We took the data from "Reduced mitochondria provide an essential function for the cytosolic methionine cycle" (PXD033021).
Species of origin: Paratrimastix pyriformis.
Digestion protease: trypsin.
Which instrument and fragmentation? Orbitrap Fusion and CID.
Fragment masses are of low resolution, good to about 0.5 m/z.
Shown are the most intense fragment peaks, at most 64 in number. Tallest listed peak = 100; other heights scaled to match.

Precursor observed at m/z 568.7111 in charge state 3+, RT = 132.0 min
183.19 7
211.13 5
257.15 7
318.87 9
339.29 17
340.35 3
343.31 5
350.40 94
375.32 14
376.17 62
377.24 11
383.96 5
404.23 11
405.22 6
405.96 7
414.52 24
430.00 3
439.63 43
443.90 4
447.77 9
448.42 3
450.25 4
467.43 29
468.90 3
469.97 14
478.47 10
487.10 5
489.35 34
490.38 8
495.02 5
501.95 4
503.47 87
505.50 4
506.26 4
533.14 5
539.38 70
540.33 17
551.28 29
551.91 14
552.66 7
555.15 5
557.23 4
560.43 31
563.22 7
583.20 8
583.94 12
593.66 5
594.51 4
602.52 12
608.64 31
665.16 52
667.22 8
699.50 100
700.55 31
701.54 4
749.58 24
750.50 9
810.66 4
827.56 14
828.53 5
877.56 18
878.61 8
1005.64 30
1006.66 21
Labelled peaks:
m/z 318.87: b4++
m/z 343.31: b1
m/z 350.40: y4++
m/z 375.32: b5++
m/z 376.17: y1
m/z 377.24: y1 13C
m/z 414.52: y5++
m/z 439.63: b6++
m/z 478.47: y6++
m/z 489.35: y2
m/z 490.38: y2 13C
m/z 503.47: b7++
m/z 539.38: b3
m/z 540.33: b3 13C
m/z 551.91: b8++
m/z 583.20: y8++
m/z 602.52: y3
m/z 608.64: b9++
m/z 665.16: b10++
m/z 699.50: y4
m/z 700.55: y4 13C
m/z 749.58: b5
m/z 750.50: b5 13C
m/z 827.56: y5
m/z 828.53: y5 13C
m/z 877.56: b6
m/z 878.61: b6 13C
m/z 1005.64: b7
m/z 1006.66: b7 13C
Putative peptide: [TMT6plex]-LPVPLQQPLLK[TMT6plex], very strong, 99%
Mods: a TMT 6/10/11-plex tag on the N-terminus and a TMT 6/10/11-plex tag on K11; Chemical formula: C76[13C]8H144N16[15N]2O18; Calculated mass: 1703.1115 Da; Error: -0.0 ppm; Share of listed intensity explained: 76%; Bonds covered: 9 of 10; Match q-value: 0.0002; Protein: Adenylyltransferase and sulfurtransferase MOCS3-1 (PAPYR_11751, A0ABQ8U341); Residues: 92-102; Organism: Paratrimastix pyriformis; Measured neutral mass: 1703.111 Da; Stretches of unproven order: P2-V3